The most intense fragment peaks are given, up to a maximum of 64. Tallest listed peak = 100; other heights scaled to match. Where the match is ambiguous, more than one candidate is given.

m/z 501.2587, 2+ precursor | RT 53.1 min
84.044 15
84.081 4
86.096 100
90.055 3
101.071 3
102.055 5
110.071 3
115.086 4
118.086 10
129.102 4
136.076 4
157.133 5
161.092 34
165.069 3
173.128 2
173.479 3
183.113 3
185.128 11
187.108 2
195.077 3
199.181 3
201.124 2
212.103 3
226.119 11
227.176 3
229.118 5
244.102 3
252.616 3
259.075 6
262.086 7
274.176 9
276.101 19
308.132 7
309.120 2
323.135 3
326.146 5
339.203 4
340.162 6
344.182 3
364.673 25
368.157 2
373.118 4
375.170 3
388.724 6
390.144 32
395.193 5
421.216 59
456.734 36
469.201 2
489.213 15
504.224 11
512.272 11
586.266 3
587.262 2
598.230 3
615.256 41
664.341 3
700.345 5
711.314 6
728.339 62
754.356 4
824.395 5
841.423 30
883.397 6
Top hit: M[+15.9949]QNPQILAA
Confidence in the match: almost certain
Molecular formula: C42H72N12O14S; Calculated monoisotopic mass: 1000.5012 Da; Error: +1.7 ppm; Backbone bonds with an ion: 6 of 8; Protein: Nucleosome assembly protein 1-like 1 (NAP1L1, P55209); Residues: 43-51; Organism: Homo sapiens; Order not shown by the fragments: M1-Q2, P4-Q5
Matched peaks: {"immonium L/I": 86.10, "b6": 728.34, "b5": 615.26, "y2": 161.09, "b3": 390.14, "b7": 841.42, "b2": 276.10, "immonium Q-NH3": 84.04, "int. PQ": 226.12, "int. LA": 185.13, "y3": 274.18, "b2-NH3": 259.08, "b6-NH3": 711.31, "int. QNP": 340.16, "int. LA-CO": 157.13, "b7-NH3": 824.40, "b3-CH4SO": 326.15, "a6": 700.35, "b3-NH3": 373.12, "int. PQI": 339.20, "y1": 90.06, "immonium Q": 101.07, "b2-CH4SO": 212.10, "b5-NH3": 598.23, "b6-CH4SO": 664.34, "int. IL": 227.18, "int. IL-CO": 199.18, "a5": 587.26}
Apparently also in the isolation window: NM[+15.9949]LNPPAEV, 2+, precursor 500.74. Ions: y1 118.09, b2 262.09, b3 375.17, b4 489.21, y5 512.27, b5 586.27, b7 754.36, b8 883.40

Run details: Source species: Homo sapiens. Sample details: run type: fraction series; strain: SK-N-MC expressing HLA-A*02:01; material: cells; health: Ewing sarcoma; treatment: interferon gamma; dose: 100 IU/mL; time: 24 h; extract: HLA class I peptides (bb7.2 immunoprecipitation); fraction: 6. No protease digestion was performed before the peptides were measured. Instrument used: Orbitrap Fusion. Fragmentation used: HCD.